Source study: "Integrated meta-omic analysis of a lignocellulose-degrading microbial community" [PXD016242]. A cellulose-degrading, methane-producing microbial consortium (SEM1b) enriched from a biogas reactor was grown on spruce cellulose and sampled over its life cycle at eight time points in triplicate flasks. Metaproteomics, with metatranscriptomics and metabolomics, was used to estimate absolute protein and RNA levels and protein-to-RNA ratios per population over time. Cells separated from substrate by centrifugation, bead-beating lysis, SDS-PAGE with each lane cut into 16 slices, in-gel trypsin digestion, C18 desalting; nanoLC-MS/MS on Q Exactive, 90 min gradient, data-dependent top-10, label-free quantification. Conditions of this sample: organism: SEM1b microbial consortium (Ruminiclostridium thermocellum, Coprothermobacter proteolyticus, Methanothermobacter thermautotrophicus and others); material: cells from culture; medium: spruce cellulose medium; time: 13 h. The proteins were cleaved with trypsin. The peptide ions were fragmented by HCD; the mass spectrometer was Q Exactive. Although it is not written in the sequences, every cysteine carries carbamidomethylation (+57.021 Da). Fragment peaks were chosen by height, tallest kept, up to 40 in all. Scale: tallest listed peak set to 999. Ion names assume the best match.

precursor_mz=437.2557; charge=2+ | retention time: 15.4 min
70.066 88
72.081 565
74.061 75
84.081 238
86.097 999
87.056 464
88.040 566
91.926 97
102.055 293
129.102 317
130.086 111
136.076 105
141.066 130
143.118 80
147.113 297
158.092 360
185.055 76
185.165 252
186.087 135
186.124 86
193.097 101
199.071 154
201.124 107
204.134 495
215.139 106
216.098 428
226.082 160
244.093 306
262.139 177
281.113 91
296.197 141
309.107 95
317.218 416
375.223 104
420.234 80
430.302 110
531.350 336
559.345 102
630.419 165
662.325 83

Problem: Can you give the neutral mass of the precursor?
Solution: 872.497 Da, calculated as (m/z − 1.00728) × 2.

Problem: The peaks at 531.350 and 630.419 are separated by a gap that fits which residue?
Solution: A gap of 99.069 fits valine (V), residue mass 99.068.

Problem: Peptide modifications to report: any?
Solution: The answer is no.

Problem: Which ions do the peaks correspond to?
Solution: [(147.113, "y1+ +K"), (204.134, "y2+ +G"), (317.218, "y3+ +I"), (430.302, "y4+ +I"), (531.350, "y5+ +T"), (630.419, "y6+ +V"), (244.093, "b2+ +NE"), (129.102, "y1-H2O+"), (130.086, "y1-NH3+"), (186.124, "y2-H2O+"), (226.082, "b2-H2O+"), (87.056, "a1+"), (216.098, "a2+"), (201.124, "internal VT"), (215.139, "internal TI"), (72.081, "imm(V)"), (74.061, "imm(T)"), (84.081, "imm(K-NH3)"), (86.097, "imm(L/I)"), (102.055, "imm(E)")]

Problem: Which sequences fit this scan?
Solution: NEVTIIGK [0.99]

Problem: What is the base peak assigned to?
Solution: That peak, m/z 86.097, is imm(L/I): the immonium ion of leucine or isoleucine.

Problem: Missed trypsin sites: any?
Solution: Zero.

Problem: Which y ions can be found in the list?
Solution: y1, y2, y3, y4, y5 and y6.